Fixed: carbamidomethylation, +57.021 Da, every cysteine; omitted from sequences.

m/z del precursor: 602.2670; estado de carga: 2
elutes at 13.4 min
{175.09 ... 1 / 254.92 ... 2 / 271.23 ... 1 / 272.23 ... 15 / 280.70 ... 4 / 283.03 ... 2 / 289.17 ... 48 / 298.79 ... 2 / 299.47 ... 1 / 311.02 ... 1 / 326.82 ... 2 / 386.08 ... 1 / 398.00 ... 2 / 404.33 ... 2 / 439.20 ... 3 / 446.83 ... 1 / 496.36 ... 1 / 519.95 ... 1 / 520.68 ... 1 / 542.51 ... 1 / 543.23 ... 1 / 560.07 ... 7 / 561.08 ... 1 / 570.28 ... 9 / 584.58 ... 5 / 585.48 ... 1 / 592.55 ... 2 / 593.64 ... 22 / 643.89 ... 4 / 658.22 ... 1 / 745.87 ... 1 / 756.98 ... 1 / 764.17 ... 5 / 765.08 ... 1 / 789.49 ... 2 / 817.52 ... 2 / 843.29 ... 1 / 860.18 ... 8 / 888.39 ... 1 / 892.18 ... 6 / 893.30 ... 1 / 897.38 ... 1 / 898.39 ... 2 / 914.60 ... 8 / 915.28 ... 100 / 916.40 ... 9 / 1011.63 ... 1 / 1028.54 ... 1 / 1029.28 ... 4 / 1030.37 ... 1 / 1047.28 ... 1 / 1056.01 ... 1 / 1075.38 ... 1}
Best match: YYAMDRDNR
Chance of being right: 99%
Other possibilities: -
Mods: none
Molecular formula: C50H74N16O17S
Theoretical neutral mass: 1202.5139 Da
Precursor mass error: +4.6 ppm
Explained intensity: 62%
Bonds covered: 4 of 8
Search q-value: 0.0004
Source protein: 2,3-bisphosphoglycerate-independent phosphoglycerate mutase (gpmI, A0A2T5IN72)
Position in protein: 186-194
Protein's organism: Trichococcus patagoniensis
Ions assigned:
y4^2 280.70
y2 289.17
b2 326.82
y7^2 439.20
y4 560.07
y4 iso1 561.08
b5 643.89
y7-NH3 860.18
b7 915.28
b7 iso1 916.40
b8 1029.28
b8 iso1 1030.37

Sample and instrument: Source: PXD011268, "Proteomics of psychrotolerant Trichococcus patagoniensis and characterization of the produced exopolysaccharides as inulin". Species sampled: Trichococcus patagoniensis. Sample conditions: strain: DSM 18806T; material: cells; treatment: growth at 0 °C; extract: French press lysate, in-gel tryptic digest; fraction: gel slice b. Digestion was done with trypsin. How were the spectra acquired? On LTQ Orbitrap, using CID. Fragments were measured at unit resolution, so match them within 0.5 m/z.